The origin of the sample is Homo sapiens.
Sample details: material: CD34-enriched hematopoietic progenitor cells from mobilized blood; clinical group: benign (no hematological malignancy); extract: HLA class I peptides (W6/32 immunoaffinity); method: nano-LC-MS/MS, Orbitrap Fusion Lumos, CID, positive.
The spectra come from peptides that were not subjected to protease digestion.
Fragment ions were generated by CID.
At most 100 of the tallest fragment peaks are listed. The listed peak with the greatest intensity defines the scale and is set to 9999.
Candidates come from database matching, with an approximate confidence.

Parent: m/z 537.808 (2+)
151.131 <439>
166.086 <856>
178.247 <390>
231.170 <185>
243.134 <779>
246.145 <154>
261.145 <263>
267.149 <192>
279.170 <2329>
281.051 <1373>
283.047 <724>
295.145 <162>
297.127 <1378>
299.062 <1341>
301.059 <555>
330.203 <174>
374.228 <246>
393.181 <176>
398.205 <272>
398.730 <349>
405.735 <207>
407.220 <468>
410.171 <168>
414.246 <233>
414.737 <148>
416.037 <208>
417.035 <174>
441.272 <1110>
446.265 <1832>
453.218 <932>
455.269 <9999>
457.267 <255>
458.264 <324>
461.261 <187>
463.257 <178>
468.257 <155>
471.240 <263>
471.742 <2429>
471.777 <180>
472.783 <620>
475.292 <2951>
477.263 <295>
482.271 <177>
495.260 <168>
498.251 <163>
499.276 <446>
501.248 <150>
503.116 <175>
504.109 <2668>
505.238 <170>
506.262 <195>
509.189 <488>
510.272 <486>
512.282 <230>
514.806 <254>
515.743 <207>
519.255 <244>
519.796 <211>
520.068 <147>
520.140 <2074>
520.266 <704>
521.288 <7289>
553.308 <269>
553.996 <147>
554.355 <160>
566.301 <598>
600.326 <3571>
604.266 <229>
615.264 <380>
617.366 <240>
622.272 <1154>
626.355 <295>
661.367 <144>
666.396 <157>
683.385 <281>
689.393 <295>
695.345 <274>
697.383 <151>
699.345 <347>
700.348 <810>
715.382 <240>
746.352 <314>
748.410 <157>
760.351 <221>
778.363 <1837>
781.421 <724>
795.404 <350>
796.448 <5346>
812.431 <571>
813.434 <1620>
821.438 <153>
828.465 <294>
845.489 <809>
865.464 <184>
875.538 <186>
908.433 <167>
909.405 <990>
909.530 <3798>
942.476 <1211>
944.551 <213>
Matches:
1. GRLSWPVLF - secure
Modified residues: none; Formula: C53H79N13O11; Calculated mass: 1073.6022 Da; Explained intensity: 39%; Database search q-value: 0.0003
Peaks accounted for: 166.086 y1, 279.170 y2, 398.730 b7++, 414.246 b4, 446.265 b8-H2O++, 455.269 b8++, 475.292 y4, 600.326 b5, 661.367 y5, 697.383 b6, 748.410 y6, 796.448 b7, 909.530 b8